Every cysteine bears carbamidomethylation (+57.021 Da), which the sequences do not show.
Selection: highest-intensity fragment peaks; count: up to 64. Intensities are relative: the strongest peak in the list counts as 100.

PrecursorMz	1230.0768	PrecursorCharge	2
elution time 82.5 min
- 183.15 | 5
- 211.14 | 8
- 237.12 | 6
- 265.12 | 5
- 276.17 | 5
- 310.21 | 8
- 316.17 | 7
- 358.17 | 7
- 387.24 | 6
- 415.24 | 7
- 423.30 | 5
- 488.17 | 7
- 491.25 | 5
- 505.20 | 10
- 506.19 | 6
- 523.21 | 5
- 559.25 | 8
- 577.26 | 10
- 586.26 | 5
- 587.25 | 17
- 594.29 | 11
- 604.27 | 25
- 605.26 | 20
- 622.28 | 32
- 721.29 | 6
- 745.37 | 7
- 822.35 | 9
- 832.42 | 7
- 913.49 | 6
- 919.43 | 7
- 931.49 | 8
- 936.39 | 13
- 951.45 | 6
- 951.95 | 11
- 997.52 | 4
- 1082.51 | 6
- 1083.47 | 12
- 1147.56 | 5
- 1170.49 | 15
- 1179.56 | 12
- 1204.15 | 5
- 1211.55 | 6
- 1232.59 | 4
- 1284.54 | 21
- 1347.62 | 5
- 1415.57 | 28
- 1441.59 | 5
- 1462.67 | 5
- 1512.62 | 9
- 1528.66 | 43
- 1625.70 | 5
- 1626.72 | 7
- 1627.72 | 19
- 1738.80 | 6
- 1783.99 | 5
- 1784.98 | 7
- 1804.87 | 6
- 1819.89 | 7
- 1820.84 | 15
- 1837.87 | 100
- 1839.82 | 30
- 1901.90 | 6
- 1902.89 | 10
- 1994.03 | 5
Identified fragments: 183.15 int. PL-CO, 211.14 int. PL, 237.12 a2, 265.12 b2, 310.21 int. VPL, 358.17 int. GSNV, 423.30 int. PLVL, 491.25 y4, 505.20 b5-H2O, 506.19 b5-NH3, 523.21 b5, 594.29 a6, 604.27 b6-H2O, 605.26 b6-NH3, 622.28 b6, 721.29 y6, 822.35 y7, 832.42 b8, 913.49 b9-H2O, 919.43 y16++, 931.49 b9, 936.39 y8, 1083.47 y9, 1170.49 y10, 1179.56 y21++, 1284.54 y11, 1415.57 y12, 1528.66 y13, 1627.72 y14, 1820.84 y16-NH3, 1837.87 y16
Ranked matches:
* TYGSNVPLVLMNSFNTDDDTQK (0.99)
Mods: none
Calculated monoisotopic mass: 2458.1322 Da
Precursor mass error: +2.8 ppm
Intensity explained: 66%
Bond coverage: 14 of 21
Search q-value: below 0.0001
Observed mass: 2458.139 Da
Order not fixed by the main ion series: G3-N5, P7-L8, D19-K22

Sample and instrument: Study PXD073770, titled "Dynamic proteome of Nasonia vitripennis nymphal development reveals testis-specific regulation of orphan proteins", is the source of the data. The material is from Nasonia vitripennis. Protein cleavage by trypsin. Note that the instrument was Q Exactive HF.